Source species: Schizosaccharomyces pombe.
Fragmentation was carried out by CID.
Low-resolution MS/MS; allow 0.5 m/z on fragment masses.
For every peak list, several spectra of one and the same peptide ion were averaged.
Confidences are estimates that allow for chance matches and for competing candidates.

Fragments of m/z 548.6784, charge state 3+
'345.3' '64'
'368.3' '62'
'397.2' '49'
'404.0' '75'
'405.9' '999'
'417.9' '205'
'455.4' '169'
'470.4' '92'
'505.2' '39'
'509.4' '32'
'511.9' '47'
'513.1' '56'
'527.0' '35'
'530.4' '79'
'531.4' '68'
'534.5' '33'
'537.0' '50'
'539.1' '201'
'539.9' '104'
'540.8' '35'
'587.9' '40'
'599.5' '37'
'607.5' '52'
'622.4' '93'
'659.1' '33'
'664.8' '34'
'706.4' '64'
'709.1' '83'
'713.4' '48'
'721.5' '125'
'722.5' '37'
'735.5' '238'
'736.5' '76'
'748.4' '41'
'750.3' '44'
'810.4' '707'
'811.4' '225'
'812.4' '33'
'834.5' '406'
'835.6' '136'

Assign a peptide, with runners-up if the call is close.
VKPLAIIVPNEPVVR
Estimated probability: 99%

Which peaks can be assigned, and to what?
368.3: b7++; 405.9: y7++; 417.9: b8++; 455.4: y8++; 470.4: y4; 509.4: b5; 511.9: y9++; 587.9: b11++; 622.4: b6; 709.1: y13++; 713.4: y6; 735.5: b7; 736.5: b7 13C; 810.4: y7; 811.4: y7 13C; 834.5: b8; 835.6: b8 13C

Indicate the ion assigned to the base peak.
Ion y7++ is the peak at m/z 405.9: the last 7 residues (PNEPVVR), charge 2+.

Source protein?
Long-chain-fatty-acid--CoA ligase 1 (lcf1, O60135), residues 573 to 587.

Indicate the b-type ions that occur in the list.
b5, b6, b7, b8 and b11.